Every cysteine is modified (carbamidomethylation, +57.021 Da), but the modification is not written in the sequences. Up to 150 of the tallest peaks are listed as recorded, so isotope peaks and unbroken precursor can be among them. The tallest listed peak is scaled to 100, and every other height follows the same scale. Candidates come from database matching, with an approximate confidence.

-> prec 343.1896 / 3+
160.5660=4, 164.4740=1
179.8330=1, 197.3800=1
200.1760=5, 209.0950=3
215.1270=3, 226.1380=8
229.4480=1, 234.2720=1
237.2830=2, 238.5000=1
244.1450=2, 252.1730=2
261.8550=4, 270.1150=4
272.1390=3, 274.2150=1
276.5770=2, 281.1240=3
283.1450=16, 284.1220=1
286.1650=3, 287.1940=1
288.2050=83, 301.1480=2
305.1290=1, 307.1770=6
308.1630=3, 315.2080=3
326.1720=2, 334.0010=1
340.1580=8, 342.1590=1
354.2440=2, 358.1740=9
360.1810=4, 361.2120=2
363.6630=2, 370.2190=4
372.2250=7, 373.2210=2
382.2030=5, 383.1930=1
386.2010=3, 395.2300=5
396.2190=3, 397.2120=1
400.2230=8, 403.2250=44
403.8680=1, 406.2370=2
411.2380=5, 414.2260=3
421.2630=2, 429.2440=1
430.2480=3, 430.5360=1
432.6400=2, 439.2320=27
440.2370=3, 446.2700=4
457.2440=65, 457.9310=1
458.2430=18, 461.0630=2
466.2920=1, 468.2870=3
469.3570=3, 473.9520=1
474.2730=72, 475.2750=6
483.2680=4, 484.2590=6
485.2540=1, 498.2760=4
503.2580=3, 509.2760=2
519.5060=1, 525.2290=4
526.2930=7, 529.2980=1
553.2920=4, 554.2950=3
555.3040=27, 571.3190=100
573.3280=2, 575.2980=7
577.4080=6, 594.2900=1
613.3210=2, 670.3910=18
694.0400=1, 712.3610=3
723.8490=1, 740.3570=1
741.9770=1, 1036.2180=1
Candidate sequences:
- GGDKVPADIR - 99%
Chemical formula: C43H74N14O15
Bond coverage: 5 of 9
Observed mass: 1026.547 Da
Fragment ions: 286.17 = y5++; 288.21 = y2+; 340.16 = b4-H2O+; 358.17 = b4+; 383.19 = int(VPAD); 386.20 = y3-NH3+; 397.21 = int(PADI); 400.22 = int(GDKV); 403.23 = y3+; 439.23 = b5-H2O+; 440.24 = b5-H2O+ isotope; 457.24 = b5+; 458.24 = b5+ isotope; 474.27 = y4+; 475.28 = y4+ isotope; 571.32 = y5+; 670.39 = y6+; 712.36 = a8+; 740.36 = b8+

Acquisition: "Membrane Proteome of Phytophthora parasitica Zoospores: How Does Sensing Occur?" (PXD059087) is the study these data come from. Taxonomy: Phytophthora nicotianae. The study asks which membrane proteins of Phytophthora parasitica zoospores could mediate environmental sensing, and whether they are polarized between flagella and cell body. Flagella and cell bodies were separated by vortexing, enriched for membrane proteins, gel-fractionated into bands and analysed by label-free LC-MS/MS in four biological replicates per fraction. Proteins were cut into peptides with trypsin. Which instrument? timsTOF Pro.